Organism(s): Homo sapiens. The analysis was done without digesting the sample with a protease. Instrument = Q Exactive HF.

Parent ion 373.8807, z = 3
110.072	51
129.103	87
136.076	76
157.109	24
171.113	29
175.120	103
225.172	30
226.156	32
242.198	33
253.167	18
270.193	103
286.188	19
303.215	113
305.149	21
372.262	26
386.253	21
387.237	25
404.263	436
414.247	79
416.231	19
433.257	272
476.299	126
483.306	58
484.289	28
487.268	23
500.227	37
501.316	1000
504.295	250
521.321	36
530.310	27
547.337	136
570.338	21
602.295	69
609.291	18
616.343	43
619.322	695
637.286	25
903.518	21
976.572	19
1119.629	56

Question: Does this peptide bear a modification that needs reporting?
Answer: No, nothing to report.

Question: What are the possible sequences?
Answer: RIYADPTKR (0.99)

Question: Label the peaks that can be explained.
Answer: y4 (501.32); b5 (619.32); y3 (404.26); b3 (433.26); b4 (504.30); a4 (476.30); y2 (303.22); y1 (175.12); b2 (270.19); imm Y (136.08); b5-NH3 (602.30); y4-H2O (483.31); precursor (1119.63); y5 (616.34); a2 (242.20); y4-NH3 (484.29); y3-NH3 (387.24); y1-H2O (157.11); b4-NH3 (487.27); y3-H2O (386.25); y2-NH3 (286.19); b3-NH3 (416.23); b2-NH3 (253.17)

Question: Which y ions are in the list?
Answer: y1, y2, y3, y4 and y5.

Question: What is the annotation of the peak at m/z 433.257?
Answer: m/z 433.257: b3, the first 3 residues (RIY), charge 1+.

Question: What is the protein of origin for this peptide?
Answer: General transcription factor 3C polypeptide 5 (GTF3C5, Q9Y5Q8), residues 51 to 59.